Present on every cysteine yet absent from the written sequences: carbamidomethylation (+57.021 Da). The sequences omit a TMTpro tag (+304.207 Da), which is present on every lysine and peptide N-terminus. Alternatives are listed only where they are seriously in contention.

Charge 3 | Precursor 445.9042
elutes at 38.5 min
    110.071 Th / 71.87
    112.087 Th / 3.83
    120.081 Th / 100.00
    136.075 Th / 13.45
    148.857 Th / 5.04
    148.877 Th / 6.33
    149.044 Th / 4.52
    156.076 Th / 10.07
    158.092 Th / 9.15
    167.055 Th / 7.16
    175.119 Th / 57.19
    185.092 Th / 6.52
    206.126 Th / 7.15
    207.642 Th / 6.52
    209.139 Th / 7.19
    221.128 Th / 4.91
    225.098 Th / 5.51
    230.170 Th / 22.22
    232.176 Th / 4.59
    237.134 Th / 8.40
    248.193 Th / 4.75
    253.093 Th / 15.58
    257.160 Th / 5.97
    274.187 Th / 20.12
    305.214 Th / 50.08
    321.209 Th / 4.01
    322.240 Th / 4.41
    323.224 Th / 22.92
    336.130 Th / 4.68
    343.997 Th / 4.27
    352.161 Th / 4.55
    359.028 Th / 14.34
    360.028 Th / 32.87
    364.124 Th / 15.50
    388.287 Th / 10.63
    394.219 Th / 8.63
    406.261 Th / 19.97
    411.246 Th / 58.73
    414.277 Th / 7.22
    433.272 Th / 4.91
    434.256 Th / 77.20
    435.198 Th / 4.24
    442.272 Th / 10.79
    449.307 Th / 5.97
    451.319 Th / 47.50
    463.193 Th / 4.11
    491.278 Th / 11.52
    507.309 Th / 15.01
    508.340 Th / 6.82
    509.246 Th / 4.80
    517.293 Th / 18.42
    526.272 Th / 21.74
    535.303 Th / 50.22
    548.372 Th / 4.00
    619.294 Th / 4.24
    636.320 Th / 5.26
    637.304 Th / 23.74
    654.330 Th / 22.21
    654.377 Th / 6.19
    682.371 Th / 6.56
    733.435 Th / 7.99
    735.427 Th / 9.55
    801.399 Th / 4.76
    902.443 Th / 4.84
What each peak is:
- y1, 175.119
- y2, 274.187
- y3, 411.246
- y3(2+), 206.126
- y4, 526.272
- y5, 654.330
- y6, 801.399
- y7, 902.443
- b1, 434.256
- b2, 535.303
- b3, 682.371
- y1-NH3, 158.092
- y2-NH3, 257.160
- y3-NH3, 394.219
- y4-NH3, 509.246
- y5-H2O, 636.320
- y5-NH3, 637.304
- b2-H2O, 517.293
- a1, 406.261
- a2, 507.309
- a3, 654.377
- internal-HV-CO, 209.139
- internal-DH-CO, 225.098
- internal-HV, 237.134
- internal-DH, 253.093
- internal-DHV, 352.161
- imm H, 110.071
- imm R-NH3, 112.087
- imm F, 120.081
- intact tag, 305.214
Peptide: ETFQDHVR
Confidence: 0.99
Modified residues: only the fixed ones; Formula: C52[13C]7H91N15[15N]2O18; Monoisotopic mass: 1334.6904 Da; Explained intensity: 68%; Backbone bonds with an ion: 7 of 7; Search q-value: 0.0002; From protein: TNF receptor-associated factor 2 (Traf2, P39429); Location: 200-207; Neutral mass: 1334.691 Da; Stretches of unproven order: none

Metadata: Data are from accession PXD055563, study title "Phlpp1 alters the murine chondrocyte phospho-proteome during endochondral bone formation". Species: Mus musculus. Sample details: material: chondrocytes; extract: total protein (unenriched); fraction: 03. Proteins were digested with trypsin. Which instrument? Orbitrap Fusion Lumos.